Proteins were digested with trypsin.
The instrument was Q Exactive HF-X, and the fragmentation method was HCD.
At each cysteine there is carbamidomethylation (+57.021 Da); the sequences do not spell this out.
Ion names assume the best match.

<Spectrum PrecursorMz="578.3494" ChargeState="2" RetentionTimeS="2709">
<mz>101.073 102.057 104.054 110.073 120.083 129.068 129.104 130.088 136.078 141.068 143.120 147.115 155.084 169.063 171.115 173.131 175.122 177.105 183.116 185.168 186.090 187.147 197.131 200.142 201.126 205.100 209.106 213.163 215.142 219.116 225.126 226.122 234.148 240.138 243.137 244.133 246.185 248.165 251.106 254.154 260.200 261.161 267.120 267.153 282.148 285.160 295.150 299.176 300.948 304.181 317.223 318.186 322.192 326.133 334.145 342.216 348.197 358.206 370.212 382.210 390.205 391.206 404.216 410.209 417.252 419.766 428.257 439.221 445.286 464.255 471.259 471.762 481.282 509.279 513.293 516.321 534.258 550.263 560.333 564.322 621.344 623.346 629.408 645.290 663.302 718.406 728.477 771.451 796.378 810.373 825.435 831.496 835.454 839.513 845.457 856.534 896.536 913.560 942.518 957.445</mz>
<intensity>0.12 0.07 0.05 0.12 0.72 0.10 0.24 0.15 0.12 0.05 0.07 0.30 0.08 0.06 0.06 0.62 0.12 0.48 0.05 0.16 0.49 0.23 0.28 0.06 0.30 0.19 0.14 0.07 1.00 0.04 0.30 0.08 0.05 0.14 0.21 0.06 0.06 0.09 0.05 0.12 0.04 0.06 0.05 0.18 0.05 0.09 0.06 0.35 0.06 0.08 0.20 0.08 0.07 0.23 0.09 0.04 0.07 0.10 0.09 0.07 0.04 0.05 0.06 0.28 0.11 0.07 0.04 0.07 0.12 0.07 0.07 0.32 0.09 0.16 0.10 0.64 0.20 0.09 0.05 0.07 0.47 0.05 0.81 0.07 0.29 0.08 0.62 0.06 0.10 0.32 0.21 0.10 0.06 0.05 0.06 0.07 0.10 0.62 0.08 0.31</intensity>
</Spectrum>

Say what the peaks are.
101.073 -> imm(Q), 102.057 -> a1, 129.104 -> y1-H2O, 130.088 -> y1-NH3, 147.115 -> y1, 215.142 -> a2, 225.126 -> b2-H2O, 243.137 -> b2, 260.200 -> y2, 282.148 -> b3-H2O, 285.160 -> internal GQV, 299.176 -> internal LGQ, 317.223 -> y3, 370.212 -> internal IAQG, 410.209 -> b4-H2O, 428.257 -> y4-NH3, 445.286 -> y4, 509.279 -> b5-H2O, 516.321 -> y5, 623.346 -> b6-NH3, 629.408 -> y6, 728.477 -> y7, 839.513 -> y8-NH3, 856.534 -> y8, 896.536 -> y9-NH3, 913.560 -> y9

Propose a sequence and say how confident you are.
{"ELGQVIAQGIK": "99%"}
Probably mixed in: SLFFEGSNEK (2+, m/z 579.29): 201.126 -> b2, 348.197 -> b3, 390.205 -> y3, 534.258 -> y5, 663.302 -> y6, 810.373 -> y7, 957.445 -> y8